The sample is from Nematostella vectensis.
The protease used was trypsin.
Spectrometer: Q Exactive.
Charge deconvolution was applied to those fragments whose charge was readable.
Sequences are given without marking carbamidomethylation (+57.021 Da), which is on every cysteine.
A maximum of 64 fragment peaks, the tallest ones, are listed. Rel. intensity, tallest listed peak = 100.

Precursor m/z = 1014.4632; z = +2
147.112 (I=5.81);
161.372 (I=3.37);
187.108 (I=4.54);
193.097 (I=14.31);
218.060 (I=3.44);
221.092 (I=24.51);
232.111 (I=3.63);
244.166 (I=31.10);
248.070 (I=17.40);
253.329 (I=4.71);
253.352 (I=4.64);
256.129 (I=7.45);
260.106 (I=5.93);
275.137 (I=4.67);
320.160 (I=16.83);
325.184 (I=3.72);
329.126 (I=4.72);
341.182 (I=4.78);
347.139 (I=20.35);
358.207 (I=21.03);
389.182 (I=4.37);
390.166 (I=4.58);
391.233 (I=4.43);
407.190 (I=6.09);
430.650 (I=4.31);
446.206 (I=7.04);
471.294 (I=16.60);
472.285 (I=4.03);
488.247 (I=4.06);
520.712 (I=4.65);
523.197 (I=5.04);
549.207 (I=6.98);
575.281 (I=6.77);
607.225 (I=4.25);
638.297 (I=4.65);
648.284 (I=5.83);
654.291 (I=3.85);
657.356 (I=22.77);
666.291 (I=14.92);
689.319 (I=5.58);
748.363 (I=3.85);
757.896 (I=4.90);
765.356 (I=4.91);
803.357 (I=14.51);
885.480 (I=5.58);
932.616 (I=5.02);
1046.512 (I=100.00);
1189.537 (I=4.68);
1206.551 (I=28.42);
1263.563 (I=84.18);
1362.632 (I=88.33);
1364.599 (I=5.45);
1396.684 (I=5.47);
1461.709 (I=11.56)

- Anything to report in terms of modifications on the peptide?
  No modifications to list.

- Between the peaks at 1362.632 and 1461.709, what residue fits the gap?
  A difference of 99.077 is observed; it matches valine (V), residue mass 99.068.

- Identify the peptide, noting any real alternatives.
  GYVSCVVGCPYEGEINPK - high

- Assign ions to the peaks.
  147.112 [y1], 187.108 [internal VS], 193.097 [a2], 218.060 [internal GC], 221.092 [b2], 232.111 [internal CV-CO], 244.166 [y2], 248.070 [internal SC], 260.106 [internal CV], 320.160 [b3], 325.184 [internal INP], 329.126 [internal VSC-H2O], 341.182 [y3-NH3], 347.139 [internal VSC], 358.207 [y3], 389.182 [b4-H2O], 390.166 [internal PYE], 407.190 [b4], 446.206 [internal VSCV], 471.294 [y4], 549.207 [b5-H2O], 638.297 [a6], 648.284 [b6-H2O], 657.356 [y6], 666.291 [b6], 689.319 [internal PYEGEI], 765.356 [b7], 1046.512 [y9], 1189.537 [y10-NH3], 1206.551 [y10], 1263.563 [y11], 1362.632 [y12], 1461.709 [y13]

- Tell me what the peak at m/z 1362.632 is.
  m/z 1362.632 is assigned as y12, that is, the last 12 residues (VGCPYEGEINPK), charge 1+.

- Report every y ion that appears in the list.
  y1, y2, y3, y4, y6, y9, y10, y11, y12 and y13.